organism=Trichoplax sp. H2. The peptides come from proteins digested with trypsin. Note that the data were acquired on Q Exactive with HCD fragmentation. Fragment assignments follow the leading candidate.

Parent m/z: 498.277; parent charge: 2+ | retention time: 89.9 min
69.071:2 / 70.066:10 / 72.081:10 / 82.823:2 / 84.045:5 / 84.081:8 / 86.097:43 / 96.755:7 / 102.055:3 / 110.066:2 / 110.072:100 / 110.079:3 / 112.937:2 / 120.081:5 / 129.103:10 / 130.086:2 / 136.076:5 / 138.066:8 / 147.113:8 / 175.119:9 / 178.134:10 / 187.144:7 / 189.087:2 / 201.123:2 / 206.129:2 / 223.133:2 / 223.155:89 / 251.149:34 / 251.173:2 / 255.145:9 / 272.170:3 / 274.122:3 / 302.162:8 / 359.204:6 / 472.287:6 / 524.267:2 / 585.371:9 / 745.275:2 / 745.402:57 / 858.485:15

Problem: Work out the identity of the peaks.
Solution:
  70.07 imm. P
  86.10 imm. L/I
  110.07 imm. H
  175.12 y1
  201.12 LS internal
  223.16 a2
  251.15 b2
  255.15 y2-NH3
  272.17 y2
  274.12 IC(cam) internal
  359.20 y3
  472.29 y4
  524.27 b4
  585.37 y5
  745.40 y6
  858.49 y7

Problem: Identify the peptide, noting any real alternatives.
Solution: HIC(cam)LLSPR - confident, 99%

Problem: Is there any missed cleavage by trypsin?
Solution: None were missed.

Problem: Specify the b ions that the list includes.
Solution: b2 and b4.

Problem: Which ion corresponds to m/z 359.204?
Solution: The signal at m/z 359.204 corresponds to y3, namely the last 3 residues (SPR), charge 1+.